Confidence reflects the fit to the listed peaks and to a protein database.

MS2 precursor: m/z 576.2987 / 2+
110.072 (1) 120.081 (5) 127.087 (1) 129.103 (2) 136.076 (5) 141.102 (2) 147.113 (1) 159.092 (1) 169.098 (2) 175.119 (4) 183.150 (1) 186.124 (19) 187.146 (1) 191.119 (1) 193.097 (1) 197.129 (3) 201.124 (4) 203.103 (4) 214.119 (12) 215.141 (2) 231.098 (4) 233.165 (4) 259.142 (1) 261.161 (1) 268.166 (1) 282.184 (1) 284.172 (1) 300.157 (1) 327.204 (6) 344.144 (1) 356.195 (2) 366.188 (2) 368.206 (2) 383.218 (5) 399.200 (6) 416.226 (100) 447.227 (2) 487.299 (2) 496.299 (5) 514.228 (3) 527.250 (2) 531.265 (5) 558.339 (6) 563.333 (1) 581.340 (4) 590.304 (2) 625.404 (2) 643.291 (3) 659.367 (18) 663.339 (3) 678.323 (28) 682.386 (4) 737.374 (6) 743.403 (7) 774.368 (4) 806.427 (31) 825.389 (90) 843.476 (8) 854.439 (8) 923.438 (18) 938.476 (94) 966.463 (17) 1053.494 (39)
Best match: NVIFFDPSGR [99%]
Precursor error: +5.0 ppm
Matched intensity: 60%
Backbone bonds with an ion: 5 of 9
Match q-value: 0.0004
Taxon: Toxoplasma gondii
Peak annotations: 120.081 F immonium; 175.119 y1; 186.124 a2; 214.119 b2; 233.165 IF-28 internal; 261.161 IF internal; 327.204 b3; 399.200 y4-17; 416.226 y4; 514.228 y5-17; 678.323 y6; 825.389 y7; 938.476 y8
Probably mixed in: ITELGYSC[Carbamidomethyl]FYIHAR, charge 3, m/z 577.28; its peaks: 215.141 b2; 383.218 y3; 496.299 y4; 659.367 y5; 806.427 y6; 966.463 y7; 1053.494 y8

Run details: The study covers Homo sapiens and Toxoplasma gondii RH. Sample details: strain: RH AP2XII-1 mAID / AP2XI-2 mAID; material: infected human foreskin fibroblast cells; genotype: AP2XII-1 and AP2XI-2 conditional double knockdown (auxin-inducible degron); treatment: indole-3-acetic acid (AP2 depletion); time: 48 h; medium: DMEM with 10% fetal bovine serum. Enzyme: trypsin. MS instrument: Q Exactive HF.